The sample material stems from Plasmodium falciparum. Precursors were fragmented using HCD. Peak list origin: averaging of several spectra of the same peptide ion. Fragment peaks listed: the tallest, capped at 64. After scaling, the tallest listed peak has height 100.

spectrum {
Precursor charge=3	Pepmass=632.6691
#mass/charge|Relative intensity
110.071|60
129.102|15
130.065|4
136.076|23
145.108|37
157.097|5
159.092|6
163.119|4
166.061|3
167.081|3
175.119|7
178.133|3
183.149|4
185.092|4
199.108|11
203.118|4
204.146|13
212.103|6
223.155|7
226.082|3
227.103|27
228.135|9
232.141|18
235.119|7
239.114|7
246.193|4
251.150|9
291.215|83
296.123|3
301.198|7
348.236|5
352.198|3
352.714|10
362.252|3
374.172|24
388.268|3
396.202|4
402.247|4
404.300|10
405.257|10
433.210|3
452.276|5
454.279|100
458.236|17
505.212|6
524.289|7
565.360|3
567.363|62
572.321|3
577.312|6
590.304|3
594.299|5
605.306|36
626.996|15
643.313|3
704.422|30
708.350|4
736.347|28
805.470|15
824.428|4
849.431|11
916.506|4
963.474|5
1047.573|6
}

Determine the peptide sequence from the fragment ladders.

With m/z 632.6691 and charge 3+, the precursor has a neutral mass of 1894.985 Da.

For the y series, read from the C-terminus and start from water plus a proton (19.018):
y1 291.215: +272.197 = K(+144.10)
y2 454.279: +163.064 = Y
y3 567.363: +113.084 = L/I
y4 704.422: +137.059 = H
y5 805.470: +101.048 = T
y7 1047.573: +242.103 = maybe N + Q; order not shown
From the last y ion up to MH+: 848.42 = residues left unassigned

b series, read from the N-terminus, beginning at a proton (1.007):
b1 232.141: +231.134 = S with the terminal +144.10
b3 458.236: +226.095 = maybe E + P; order not shown
b4 605.306: +147.070 = F
b5 736.347: +131.041 = M
b6 849.431: +113.084 = L/I
b7 963.474: +114.043 = N

Joining the ladders at b 963.474 and y 805.470: 128.06 = Q

Sequence with mass gaps: (itraq4)-S[226.095 Da]FMLNQTHLYK(itraq4). Any L could be I.

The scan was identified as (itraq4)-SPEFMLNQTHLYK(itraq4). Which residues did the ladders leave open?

PE accounts for the 226.095 gap (calc. 226.095).
Total: 1894.985 Da calculated, 1894.985 Da from the precursor.

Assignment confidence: 0.99
Marked peaks: 110.071 [immonium H] | 136.076 [immonium Y] | 145.108 [intact tag] | 199.108 [int. PE-CO] | 204.146 [a1] | 223.155 [int. HL-CO] | 227.103 [int. PE] | 228.135 [int. LN] | 232.141 [b1] | 239.114 [int. TH] | 251.150 [int. HL] | 291.215 [y1] | 301.198 [a2] | 352.198 [int. THL] | 352.714 [y4^2] | 374.172 [int. PEF] | 454.279 [y2] | 458.236 [b3] | 505.212 [int. PEFM] | 524.289 [y7^2] | 567.363 [y3] | 572.321 [y8-NH3^2] | 577.312 [a4] | 605.306 [b4] | 626.996 [p-NH3^3] | 704.422 [y4] | 708.350 [a5] | 736.347 [b5] | 805.470 [y5] | 824.428 [y12-NH3^2] | 849.431 [b6] | 916.506 [y6-NH3] | 963.474 [b7] | 1047.573 [y7]